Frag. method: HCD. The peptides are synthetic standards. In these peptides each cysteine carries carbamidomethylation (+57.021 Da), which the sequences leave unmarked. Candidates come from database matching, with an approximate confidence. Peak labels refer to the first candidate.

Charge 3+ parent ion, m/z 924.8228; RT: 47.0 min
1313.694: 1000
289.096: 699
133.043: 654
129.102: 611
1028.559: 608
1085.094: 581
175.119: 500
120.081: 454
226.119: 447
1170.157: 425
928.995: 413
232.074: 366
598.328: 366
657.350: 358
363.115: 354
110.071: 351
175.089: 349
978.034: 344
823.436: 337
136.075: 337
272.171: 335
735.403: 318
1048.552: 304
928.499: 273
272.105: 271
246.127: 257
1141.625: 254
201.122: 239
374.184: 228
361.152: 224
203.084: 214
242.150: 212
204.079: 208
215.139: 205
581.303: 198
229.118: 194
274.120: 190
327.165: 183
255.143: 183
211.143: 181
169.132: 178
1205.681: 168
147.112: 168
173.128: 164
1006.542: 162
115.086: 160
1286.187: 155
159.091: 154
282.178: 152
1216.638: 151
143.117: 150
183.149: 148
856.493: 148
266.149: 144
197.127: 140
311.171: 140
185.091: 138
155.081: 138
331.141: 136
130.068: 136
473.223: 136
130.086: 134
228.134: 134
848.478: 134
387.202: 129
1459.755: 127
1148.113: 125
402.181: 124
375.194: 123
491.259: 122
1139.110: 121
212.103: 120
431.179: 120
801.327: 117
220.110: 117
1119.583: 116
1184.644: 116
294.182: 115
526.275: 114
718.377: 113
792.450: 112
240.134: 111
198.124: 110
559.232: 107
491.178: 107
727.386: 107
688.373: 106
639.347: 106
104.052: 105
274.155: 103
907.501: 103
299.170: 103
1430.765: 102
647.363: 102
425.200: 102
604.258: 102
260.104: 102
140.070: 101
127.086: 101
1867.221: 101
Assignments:
| m/z | ion |
|---|---|
| 175.119 | y1 +R |
| 272.171 | y2 +P |
| 598.328 | y5 +PQT |
| 823.436 | y7 +PQ |
| 1048.552 | y9 +PQ |
| 1119.583 | y10 +A |
| 1216.638 | y11 +P |
| 1313.694 | y12 +P |
| 657.350 | y12(2+) |
| 735.403 | y13(2+) +R |
| 848.478 | y15(2+) +LL |
| 928.499 | y16(2+) +C |
| 978.034 | y17(2+) +V |
| 1028.559 | y18(2+) +T |
| 1085.094 | y19(2+) +L |
| 1141.625 | y20(2+) +L |
| 1170.157 | y21(2+) +G |
| 1205.681 | y22(2+) +A |
| 203.084 | b2 +MA |
| 363.115 | b3 +C |
| 491.178 | b5 +AG |
| 604.258 | b6 +L |
| 1459.755 | b13 |
| 255.143 | y2-NH3 |
| 581.303 | y5-NH3 |
| 175.089 | a2 |
| 242.150 | internal-AGL |
| 266.149 | internal-PPA |
| 289.096 | internal-CAG |
| 327.165 | internal-PQT |
| 361.152 | internal-TVC |
| 387.202 | internal-CLL |
| 402.181 | internal-CAGL |
| 491.259 | internal-PPAPQ |
| 104.052 | Imm-M |
| 133.043 | Imm-C(cam) |
| 928.995 | y16(2+) M+1 |
Proposed sequence: MACAGLLTVCLLRPPAPQPQPQTPR
Chance of being right: 99%
PTMs: only the fixed ones
Molecular formula: C120H202N36O33S3
Theoretical neutral mass: 2771.4397 Da
Neutral mass: 2771.447 Da
Order taken from the database: M1-A2, P17-Q18, P19-Q20, P21-T23